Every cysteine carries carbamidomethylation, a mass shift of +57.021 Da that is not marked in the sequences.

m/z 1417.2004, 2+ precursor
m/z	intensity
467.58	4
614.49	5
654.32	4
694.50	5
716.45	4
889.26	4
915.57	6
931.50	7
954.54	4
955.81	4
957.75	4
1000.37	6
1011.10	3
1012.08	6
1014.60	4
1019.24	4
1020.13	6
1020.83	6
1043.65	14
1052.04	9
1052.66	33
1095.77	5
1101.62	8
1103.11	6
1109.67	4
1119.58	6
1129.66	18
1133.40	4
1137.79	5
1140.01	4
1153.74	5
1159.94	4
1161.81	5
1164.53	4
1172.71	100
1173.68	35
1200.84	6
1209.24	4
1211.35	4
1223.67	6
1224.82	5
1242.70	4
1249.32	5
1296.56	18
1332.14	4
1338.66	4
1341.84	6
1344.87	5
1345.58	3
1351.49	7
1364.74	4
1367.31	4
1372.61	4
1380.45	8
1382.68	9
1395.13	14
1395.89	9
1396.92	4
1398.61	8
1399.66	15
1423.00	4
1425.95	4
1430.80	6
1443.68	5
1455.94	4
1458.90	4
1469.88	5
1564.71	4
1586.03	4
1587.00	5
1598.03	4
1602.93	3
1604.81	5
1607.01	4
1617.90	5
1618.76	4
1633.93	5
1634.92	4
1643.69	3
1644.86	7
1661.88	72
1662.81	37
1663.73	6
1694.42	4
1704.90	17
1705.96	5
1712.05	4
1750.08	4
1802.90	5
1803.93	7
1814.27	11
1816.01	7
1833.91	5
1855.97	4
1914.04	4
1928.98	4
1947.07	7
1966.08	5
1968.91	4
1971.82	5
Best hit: TVQSSIDRLEAWCDAFNEQVPVLR
Est. probability: 90%
Other contenders: n/a
PTMs: only the fixed ones | Explained intensity: 44% | Bonds covered: 7 of 23 | Precursor neutral mass: 2832.386 Da | Order not shown by the fragments: T1-D7, W12-D14, A15-F16, N17-R24
Fragment matches: 1172.71 (y10+); 1661.88 (b14+); 1662.81 (b14+ iso1); 1173.68 (y10+ iso1); 1129.66 (b10+); 1704.90 (y14+); 1052.04 (y17++); 1101.62 (y9+ or a10+); 1644.86 (b14-NH3+); 1947.07 (y16+); 1816.01 (y15-H2O+); 1430.80 (y12-NH3+); 1633.93 (y13+); 1705.96 (y14+ iso1); 1833.91 (y15+); 694.50 (y6-NH3+); 954.54 (y8+); 1928.98 (y16-H2O+); 1634.92 (y13+ iso1)

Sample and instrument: The sample was obtained from Cutibacterium granulosum DSM 20700. Cleaved with trypsin. The instrument was Orbitrap Fusion Lumos, and the fragmentation method was CID. Fragments were measured at unit resolution, so match them within 0.5 m/z.